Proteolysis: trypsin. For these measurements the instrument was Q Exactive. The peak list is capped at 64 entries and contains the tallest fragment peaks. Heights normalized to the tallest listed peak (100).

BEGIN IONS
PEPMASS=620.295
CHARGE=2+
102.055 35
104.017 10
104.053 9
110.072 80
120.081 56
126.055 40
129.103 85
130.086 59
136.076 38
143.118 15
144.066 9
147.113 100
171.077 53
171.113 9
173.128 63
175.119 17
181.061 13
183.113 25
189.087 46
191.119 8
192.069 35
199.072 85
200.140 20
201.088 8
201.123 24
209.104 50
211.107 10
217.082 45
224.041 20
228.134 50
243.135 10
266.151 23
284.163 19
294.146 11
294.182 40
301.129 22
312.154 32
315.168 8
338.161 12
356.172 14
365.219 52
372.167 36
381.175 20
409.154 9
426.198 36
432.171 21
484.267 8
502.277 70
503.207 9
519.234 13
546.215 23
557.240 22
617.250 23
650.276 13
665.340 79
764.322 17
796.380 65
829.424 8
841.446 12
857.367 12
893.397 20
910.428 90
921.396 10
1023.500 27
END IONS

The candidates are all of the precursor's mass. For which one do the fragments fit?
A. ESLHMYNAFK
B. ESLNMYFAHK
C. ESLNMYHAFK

Answer: C
Matches (b and y ions) = 7 for A, 7 for B and 9 for C.

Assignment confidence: very high
Annotation:
y1	147.11
y2	294.18
y3	365.22
y4	502.28
y5	665.34
y6	796.38
y7	910.43
y8	1023.50
b2	217.08
y1-H2O	129.10
y1-NH3	130.09
y4-H2O	484.27
y7-NH3	893.40
b2-H2O	199.07
b3-H2O	312.15
b4-H2O	426.20
b5-H2O	557.24
b7-H2O	857.37
a1	102.06
a2	189.09
int. SL-CO	173.13
int. SL-H2O	183.11
int. LN-CO	200.14
int. SL	201.12
int. HA	209.10
int. LN	228.13
int. YH	301.13
int. SLN	315.17
int. HAF	356.17
int. YHA	372.17
int. NMY	409.15
int. MYH	432.17
int. MYHA	503.21
int. YHAF	519.23
int. NMYH	546.22
imm. M	104.05
imm. H	110.07
imm. F	120.08
imm. Y	136.08